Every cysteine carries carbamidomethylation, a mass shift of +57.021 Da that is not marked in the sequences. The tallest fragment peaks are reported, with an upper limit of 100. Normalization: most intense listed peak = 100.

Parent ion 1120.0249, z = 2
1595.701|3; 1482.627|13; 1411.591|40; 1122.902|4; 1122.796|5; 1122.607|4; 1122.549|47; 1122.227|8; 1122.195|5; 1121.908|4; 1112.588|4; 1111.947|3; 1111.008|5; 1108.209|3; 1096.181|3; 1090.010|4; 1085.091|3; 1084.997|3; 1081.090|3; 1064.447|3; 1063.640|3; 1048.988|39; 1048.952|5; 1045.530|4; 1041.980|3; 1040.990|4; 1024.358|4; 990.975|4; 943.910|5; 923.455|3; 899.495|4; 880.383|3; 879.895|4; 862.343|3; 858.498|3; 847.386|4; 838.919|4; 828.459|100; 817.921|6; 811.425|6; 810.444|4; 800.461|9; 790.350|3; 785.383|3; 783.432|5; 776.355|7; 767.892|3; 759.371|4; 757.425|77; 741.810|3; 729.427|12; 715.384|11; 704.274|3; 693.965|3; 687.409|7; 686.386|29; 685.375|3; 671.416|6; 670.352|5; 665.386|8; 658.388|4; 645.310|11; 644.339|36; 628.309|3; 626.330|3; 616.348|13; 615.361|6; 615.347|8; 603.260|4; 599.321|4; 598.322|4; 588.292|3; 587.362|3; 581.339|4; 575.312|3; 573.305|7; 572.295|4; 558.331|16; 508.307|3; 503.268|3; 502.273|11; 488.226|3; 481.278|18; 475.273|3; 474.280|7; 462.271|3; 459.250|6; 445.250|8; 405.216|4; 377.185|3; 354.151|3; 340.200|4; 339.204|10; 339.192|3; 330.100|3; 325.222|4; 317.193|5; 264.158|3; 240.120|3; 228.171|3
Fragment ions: 459.250: y(3) +HFR, 588.292: y(4) +E, 645.310: y(5) +G, 776.355: y(6) +M, 847.386: y(7) +A, 1064.447: y(9) +GC, 1411.591: y(12) +PYS, 1482.627: y(13) +A, 741.810: y(13)++, 1595.701: y(14) +L, 879.895: y(15)++ +Y, 943.910: y(16)++ +Q, 1048.988: y(18)++ +PL, 481.278: b(5), 644.339: b(6) +Y, 757.425: b(7) +L, 828.459: b(8) +A, 626.330: b(6)-H2O, 810.444: b(8)-H2O, 811.425: b(8)-NH3, 616.348: a(6), 729.427: a(7), 1111.008: prec-H2O++, 339.204: internal PLQ, 405.216: internal LQY, 615.347: internal PLQYL, 686.386: internal PLQYLA
Match: AAPLQYLAPYSGCAMGEHFR
Reliability: 99%
Calculated monoisotopic mass: 2238.0350 Da
Explained intensity: 56%
Bond coverage: 12 of 19
Neutral mass: 2238.035 Da
Termini: one end was not made by the enzyme

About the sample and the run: The sample was prepared from Adineta vaga. The digesting enzyme was trypsin. Instrument used: timsTOF Pro.